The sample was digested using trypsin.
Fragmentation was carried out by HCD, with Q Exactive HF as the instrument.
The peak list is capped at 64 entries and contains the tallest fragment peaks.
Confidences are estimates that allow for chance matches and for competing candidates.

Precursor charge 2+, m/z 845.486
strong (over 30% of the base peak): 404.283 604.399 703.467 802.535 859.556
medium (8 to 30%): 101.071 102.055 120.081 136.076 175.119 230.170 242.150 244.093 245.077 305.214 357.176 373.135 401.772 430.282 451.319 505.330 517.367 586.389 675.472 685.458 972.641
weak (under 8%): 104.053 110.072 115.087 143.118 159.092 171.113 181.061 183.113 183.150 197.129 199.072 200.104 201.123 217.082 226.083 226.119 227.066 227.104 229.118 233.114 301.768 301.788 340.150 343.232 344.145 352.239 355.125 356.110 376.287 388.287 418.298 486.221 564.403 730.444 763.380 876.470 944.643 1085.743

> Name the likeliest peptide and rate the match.
[TMTpro]-VLSVVGILQDEVD [0.99]

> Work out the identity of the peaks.
101.071 Q immonium, 102.055 E immonium, 143.118 internal-GI-CO, 171.113 internal-GI, 183.113 internal-LS-H2O, 201.123 internal-LS, 217.082 internal-DE-CO, 227.066 internal-DE-H2O, 229.118 internal-EV, 233.114 y2, 242.150 internal-LQ, 244.093 internal-QD, 245.077 internal-DE, 305.214 cleaved tag, 344.145 y3-H2O, 355.125 internal-QDE-H2O, 357.176 internal-LQD, 373.135 internal-QDE, 376.287 a1, 404.283 b1, 486.221 internal-LQDE, 517.367 b2, 586.389 b3-H2O, 604.399 b3, 675.472 a4, 685.458 b4-H2O, 703.467 b4, 802.535 b5, 859.556 b6, 944.643 a7, 972.641 b7